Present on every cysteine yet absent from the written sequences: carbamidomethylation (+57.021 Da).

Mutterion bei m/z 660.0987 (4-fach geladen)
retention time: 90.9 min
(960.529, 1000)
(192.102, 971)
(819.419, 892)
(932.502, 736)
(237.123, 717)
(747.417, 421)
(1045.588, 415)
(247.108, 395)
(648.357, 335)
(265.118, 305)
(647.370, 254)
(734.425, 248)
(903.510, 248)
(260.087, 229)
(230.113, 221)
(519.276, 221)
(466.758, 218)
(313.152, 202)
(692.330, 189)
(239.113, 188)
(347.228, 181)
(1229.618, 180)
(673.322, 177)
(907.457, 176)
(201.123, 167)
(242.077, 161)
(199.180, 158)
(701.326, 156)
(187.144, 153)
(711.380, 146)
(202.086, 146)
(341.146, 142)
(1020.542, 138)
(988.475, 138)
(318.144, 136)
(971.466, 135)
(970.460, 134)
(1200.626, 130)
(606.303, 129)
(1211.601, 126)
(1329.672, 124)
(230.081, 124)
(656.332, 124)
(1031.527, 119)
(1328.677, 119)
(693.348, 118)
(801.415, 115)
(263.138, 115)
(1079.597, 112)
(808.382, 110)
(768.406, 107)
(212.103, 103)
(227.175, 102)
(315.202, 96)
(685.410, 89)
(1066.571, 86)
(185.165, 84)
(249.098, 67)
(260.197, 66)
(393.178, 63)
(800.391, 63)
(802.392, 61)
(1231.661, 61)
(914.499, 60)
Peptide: YTAGISVTRPDSSASVILGDKGDSIK
How sure: probable, 90%
Mods: none; Molecular formula: C113H189N31O41; Cleavages seen: 10 of 25; Order taken from the database: Y1-T2, A3-G4, S6-V16, G19-D20, G22-D23, I25-K26
Labelled peaks:
(960.529, 1000) [none]
(192.102, 971) [none]
(819.419, 892) [y8]
(932.502, 736) [y9]
(237.123, 717) [a2]
(747.417, 421) [none]
(1045.588, 415) [y10]
(247.108, 395) [b2-H2O]
(648.357, 335) [none]
(265.118, 305) [b2]
(647.370, 254) [y6]
(734.425, 248) [none]
(903.510, 248) [none]
(260.087, 229) [internal GDS]
(230.113, 221) [internal TAG]
(519.276, 221) [y5]
(466.758, 218) [y9 2+]
(313.152, 202) [none]
(692.330, 189) [none]
(239.113, 188) [none]
(347.228, 181) [y3]
(1229.618, 180) [none]
(673.322, 177) [none]
(907.457, 176) [none]
(201.123, 167) [none]
(242.077, 161) [internal GDS-H2O]
(199.180, 158) [none]
(701.326, 156) [none]
(187.144, 153) [none]
(711.380, 146) [y21 3+]
(202.086, 146) [none]
(341.146, 142) [none]
(1020.542, 138) [none]
(988.475, 138) [none]
(318.144, 136) [b3-H2O]
(971.466, 135) [none]
(970.460, 134) [none]
(1200.626, 130) [none]
(606.303, 129) [none]
(1211.601, 126) [none]
(1329.672, 124) [none]
(230.081, 124) [none]
(656.332, 124) [none]
(1031.527, 119) [none]
(1328.677, 119) [none]
(693.348, 118) [none]
(801.415, 115) [y8-H2O]
(263.138, 115) [none]
(1079.597, 112) [none]
(808.382, 110) [none]
(768.406, 107) [none]
(212.103, 103) [internal TAG-H2O]
(227.175, 102) [none]
(315.202, 96) [none]
(685.410, 89) [none]
(1066.571, 86) [y21 2+]
(185.165, 84) [none]
(249.098, 67) [none]
(260.197, 66) [y2]
(393.178, 63) [b4]
(800.391, 63) [none]
(802.392, 61) [y8-NH3]
(1231.661, 61) [none]
(914.499, 60) [y9-H2O]

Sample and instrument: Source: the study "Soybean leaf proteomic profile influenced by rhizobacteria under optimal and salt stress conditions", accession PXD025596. The sample under study is from Glycine max. Digestion of the proteins employed trypsin. Mass spectrometer: Q Exactive HF.